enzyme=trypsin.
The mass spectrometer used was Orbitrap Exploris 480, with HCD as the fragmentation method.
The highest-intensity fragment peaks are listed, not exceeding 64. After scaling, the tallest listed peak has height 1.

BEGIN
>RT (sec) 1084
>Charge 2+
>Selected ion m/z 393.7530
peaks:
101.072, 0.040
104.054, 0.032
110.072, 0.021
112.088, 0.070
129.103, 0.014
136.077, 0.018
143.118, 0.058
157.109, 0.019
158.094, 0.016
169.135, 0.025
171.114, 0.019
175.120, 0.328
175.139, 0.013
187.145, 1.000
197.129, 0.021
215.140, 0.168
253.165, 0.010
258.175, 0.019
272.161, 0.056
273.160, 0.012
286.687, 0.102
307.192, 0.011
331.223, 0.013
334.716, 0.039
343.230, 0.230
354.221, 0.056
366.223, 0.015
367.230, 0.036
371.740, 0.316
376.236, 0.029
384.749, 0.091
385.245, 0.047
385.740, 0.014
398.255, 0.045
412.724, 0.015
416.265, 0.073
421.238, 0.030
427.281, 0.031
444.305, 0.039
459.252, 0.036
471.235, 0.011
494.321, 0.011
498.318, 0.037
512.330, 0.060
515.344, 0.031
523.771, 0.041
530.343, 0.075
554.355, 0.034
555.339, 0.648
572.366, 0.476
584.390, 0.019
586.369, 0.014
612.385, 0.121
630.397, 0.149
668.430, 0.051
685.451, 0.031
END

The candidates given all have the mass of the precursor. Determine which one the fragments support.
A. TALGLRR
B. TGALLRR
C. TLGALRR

Pick C, TLGALRR. Matched b and y ions by option: 6 for A, 6 for B and 12 for C.

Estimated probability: 99%
Identified fragments: 175.120 = y1, 331.223 = y2, 444.305 = y3, 515.344 = y4, 258.175 = y4++, 572.366 = y5, 286.687 = y5++, 685.451 = y6, 343.230 = y6++, 215.140 = b2, 272.161 = b3, 612.385 = b6, 157.109 = y1-H2O, 158.094 = y1-NH3, 427.281 = y3-NH3, 498.318 = y4-NH3, 555.339 = y5-NH3, 668.430 = y6-NH3, 334.716 = y6-NH3++, 197.129 = b2-H2O, 187.145 = a2, 584.390 = a6, 384.749 = prec-H2O++, 385.245 = prec-NH3++, 143.118 = int LG-CO, 171.114 = int LG, 398.255 = int GALR, 112.088 = Imm-R-NH3